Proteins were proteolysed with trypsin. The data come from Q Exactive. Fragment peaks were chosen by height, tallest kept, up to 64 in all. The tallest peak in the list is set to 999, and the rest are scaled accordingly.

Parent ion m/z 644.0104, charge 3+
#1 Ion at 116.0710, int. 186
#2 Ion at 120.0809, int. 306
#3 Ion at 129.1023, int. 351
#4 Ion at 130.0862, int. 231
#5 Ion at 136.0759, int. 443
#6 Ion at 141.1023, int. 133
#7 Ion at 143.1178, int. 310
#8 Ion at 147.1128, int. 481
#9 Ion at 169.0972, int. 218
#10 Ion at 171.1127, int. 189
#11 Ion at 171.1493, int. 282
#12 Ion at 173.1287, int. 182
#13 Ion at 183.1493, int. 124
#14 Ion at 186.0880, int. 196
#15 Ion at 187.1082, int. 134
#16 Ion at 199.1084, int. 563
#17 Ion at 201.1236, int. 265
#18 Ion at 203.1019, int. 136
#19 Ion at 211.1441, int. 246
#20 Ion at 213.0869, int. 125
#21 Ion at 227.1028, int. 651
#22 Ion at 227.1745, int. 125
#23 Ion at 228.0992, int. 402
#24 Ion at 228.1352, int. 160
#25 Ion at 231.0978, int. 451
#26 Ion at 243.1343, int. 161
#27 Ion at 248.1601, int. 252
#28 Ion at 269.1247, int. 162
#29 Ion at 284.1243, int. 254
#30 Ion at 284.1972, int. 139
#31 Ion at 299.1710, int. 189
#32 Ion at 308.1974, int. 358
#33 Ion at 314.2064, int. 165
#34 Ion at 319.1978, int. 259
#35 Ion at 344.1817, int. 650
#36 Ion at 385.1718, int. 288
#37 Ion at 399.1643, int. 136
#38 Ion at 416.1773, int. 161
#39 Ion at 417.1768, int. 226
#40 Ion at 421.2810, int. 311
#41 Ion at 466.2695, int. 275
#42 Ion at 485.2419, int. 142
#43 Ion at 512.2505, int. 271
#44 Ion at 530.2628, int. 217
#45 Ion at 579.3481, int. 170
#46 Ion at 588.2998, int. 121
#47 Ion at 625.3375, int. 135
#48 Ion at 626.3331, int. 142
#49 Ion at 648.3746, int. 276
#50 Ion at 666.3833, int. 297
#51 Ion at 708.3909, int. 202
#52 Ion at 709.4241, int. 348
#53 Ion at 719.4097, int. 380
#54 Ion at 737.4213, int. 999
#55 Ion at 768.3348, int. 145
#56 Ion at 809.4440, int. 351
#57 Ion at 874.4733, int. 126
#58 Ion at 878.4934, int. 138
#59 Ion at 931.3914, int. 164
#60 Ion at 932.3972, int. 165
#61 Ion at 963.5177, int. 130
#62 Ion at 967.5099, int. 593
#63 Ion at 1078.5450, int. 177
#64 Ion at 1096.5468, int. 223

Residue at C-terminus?
K (lysine).

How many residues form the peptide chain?
It contains 19 residues.

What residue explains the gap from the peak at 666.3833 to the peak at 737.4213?
The gap comes to 71.0380. The residue that fits is alanine (A), residue mass 71.0371.

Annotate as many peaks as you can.
147.1128 -> y1+ | 248.1601 -> y2+ | 319.1978 -> y3+ | 466.2695 -> y4+ | 708.3909 -> y6+ | 809.4440 -> y7+ | 967.5099 -> y9+ | 1096.5468 -> y10+ | 308.1974 -> b3+ | 421.2810 -> b4+ | 579.3481 -> b6+ | 666.3833 -> b7+ | 737.4213 -> b8+ | 963.5177 -> b10+ | 129.1023 -> y1-H2O+ | 130.0862 -> y1-NH3+ | 116.0710 -> y2-NH3++ | 1078.5450 -> y10-H2O+ | 588.2998 -> y11-H2O++ | 648.3746 -> b7-H2O+ | 719.4097 -> b8-H2O+ | 709.4241 -> a8+ | 284.1243 -> PEG internal | 344.1817 -> TEL internal | 385.1718 -> SAPE internal | 120.0809 -> F immonium

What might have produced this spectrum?
PPILTGSAPEGTTELFATK
Probability: 99%

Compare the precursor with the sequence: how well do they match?
Using the theoretical m/z of 644.0104, one obtains an error of -0.1 ppm.

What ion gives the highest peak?
Ion: b8+. m/z: 737.4213. Corresponds to the first 8 residues (PPILTGSA), charge 1+.